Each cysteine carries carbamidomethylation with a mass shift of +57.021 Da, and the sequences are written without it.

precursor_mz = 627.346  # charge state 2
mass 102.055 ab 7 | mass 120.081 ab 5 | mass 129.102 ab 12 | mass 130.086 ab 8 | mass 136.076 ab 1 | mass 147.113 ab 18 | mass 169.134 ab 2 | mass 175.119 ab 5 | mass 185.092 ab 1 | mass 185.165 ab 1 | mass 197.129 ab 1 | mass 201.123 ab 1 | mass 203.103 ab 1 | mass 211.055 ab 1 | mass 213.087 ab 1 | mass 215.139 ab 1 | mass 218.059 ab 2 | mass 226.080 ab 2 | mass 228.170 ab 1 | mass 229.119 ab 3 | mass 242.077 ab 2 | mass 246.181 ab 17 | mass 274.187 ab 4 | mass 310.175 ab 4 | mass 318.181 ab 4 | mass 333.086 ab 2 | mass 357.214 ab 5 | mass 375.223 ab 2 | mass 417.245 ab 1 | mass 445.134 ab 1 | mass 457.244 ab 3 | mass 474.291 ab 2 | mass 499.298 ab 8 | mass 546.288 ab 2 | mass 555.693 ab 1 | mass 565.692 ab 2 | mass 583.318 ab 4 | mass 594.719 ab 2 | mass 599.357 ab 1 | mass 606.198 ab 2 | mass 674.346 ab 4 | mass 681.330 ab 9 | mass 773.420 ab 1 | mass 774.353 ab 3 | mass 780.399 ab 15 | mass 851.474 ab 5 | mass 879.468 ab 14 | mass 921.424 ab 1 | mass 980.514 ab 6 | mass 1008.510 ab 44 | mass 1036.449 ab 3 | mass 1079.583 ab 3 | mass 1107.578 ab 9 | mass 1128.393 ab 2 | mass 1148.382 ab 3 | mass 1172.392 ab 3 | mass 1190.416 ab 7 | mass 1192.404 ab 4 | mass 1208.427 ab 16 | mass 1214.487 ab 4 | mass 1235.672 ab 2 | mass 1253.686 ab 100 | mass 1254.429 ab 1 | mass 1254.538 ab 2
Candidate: [Gln->pyro-Glu]-QGIRNEVVEVK
Reliability: confident
Bond coverage: 5 of 10
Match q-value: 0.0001
Source protein: DUF432 domain-containing protein (NCAV_1319, A0A2K5AS74)
Position in protein: 212-222
Observed mass: 1252.677 Da
Ions assigned: 1253.686 (precursor), 1008.510 (b9), 147.113 (y1), 246.181 (y2), 780.399 (b7), 879.468 (b8), 129.102 (y1-H2O), 1107.578 (b10), 681.330 (b6), 130.086 (y1-NH3), 102.055 (imm E), 980.514 (a9), 357.214 (y3-H2O), 851.474 (a8), 1079.583 (a10), 375.223 (y3), 474.291 (y4), 228.170 (y2-H2O)

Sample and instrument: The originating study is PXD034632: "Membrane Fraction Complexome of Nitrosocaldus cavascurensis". The sample was prepared from Candidatus Nitrosocaldus cavascurensis. Sample details: material: cell membrane fraction; medium: freshwater medium with 1 mM ammonium chloride and 1 mM pyruvate; setting: bioreactor batch culture at 68 °C, pH 7.0; extract: n-dodecyl-beta-D-maltoside solubilized membrane proteins, blue-native PAGE gel bands. Protease for the digest: trypsin. Acquisition instrument: Q Exactive HF. Fragment peaks have been charge-reduced to 1+ wherever their charge could be determined.